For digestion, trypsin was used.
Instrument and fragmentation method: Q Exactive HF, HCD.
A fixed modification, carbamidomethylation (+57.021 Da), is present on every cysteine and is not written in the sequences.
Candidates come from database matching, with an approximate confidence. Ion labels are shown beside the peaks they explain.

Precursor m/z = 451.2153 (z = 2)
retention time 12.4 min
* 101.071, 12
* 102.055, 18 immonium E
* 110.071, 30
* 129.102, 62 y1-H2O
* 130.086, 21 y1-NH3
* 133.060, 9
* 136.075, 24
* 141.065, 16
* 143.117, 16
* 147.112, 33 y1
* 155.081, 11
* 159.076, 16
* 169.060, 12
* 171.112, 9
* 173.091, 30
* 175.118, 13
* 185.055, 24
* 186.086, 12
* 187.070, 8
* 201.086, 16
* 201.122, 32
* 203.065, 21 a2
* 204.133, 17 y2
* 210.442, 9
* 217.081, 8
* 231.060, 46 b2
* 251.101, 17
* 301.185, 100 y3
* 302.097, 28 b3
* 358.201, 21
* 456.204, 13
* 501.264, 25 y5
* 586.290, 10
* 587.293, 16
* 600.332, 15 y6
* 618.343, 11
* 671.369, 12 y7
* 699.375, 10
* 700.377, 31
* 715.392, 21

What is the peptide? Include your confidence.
{"DDAVAEPGK": "99%"}

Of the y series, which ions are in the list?
y1, y2, y3, y5, y6 and y7.

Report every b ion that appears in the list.
b2 and b3.

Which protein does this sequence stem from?
Uncharacterized protein LOC116304096 (LOC116304096, A0A6P8IR66, Actinia tenebrosa), residues 158 to 166.

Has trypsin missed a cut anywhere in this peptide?
No site was missed.